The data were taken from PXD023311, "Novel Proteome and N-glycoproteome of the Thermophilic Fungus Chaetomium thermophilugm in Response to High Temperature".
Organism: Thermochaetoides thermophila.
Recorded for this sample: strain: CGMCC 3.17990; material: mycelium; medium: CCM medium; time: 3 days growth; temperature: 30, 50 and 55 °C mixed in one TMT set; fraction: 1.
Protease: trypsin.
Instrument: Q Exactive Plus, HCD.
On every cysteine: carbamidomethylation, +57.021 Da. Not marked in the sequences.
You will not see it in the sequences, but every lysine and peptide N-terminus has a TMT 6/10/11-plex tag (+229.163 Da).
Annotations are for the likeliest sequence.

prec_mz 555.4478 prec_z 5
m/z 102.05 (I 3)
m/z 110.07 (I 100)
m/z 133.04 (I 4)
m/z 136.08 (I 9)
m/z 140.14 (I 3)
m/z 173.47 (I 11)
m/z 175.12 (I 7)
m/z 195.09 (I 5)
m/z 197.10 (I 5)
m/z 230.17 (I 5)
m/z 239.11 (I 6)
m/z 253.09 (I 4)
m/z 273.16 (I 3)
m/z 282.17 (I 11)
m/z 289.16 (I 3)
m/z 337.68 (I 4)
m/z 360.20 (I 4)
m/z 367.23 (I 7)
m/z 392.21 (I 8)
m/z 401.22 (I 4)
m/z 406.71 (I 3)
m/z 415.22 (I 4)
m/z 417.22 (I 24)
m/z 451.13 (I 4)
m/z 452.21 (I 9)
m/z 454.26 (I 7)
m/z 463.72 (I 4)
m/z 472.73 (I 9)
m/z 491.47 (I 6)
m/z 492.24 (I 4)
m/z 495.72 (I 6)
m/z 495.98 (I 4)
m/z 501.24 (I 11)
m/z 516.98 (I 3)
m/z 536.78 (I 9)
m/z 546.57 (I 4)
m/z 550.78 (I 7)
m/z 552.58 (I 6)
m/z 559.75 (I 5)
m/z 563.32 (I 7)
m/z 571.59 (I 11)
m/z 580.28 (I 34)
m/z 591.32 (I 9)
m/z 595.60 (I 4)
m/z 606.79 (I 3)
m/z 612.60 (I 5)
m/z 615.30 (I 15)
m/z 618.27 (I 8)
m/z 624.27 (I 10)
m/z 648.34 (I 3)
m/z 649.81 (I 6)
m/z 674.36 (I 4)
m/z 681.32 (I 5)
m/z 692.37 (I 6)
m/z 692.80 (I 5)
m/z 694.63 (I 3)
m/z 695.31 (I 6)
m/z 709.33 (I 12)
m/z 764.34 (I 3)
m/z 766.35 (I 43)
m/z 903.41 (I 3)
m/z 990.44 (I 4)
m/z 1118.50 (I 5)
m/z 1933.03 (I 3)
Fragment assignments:
- 175.12: y1
- 289.16: y2
- 360.20: y3
- 417.22: y4
- 580.28: y5
- 709.33: y6
- 766.35: y7
- 903.41: y8
- 452.21: y8^2
- 990.44: y9
- 495.72: y9^2
- 1118.50: y11
- 559.75: y11^2
- 624.27: y12^2
- 692.80: y13^2
- 694.63: y19^3
- 367.23: b1
- 454.26: b2
- 591.32: b3
- 692.37: b4
- 415.22: b5^2
- 472.73: b6^2
- 501.24: b7^2
- 550.78: b8^2
- 615.30: b9^2
- 695.31: b10^2
- 552.58: b12^3
- 571.59: b13^3
- 674.36: b4-H2O
- 337.68: b4-H2O^2
- 463.72: b6-H2O^2
- 492.24: b7-H2O^2
- 563.32: a3
- 195.09: int(HG)
- 239.11: int(HT)
- 253.09: int(HD)
- 102.05: imm. E
- 110.07: imm. H
- 133.04: imm. C(cam)
- 136.08: imm. Y
- 230.17: whole tag
Peptide candidates:
1) HSHTHDGVECHEGASHGEYGANR (confidence 0.99)
Modifications: only the fixed ones; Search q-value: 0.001; Protein: Phospholipase (CTHT_0038480, G0S8L2); Location: 49-71; Organism: Chaetomium thermophilum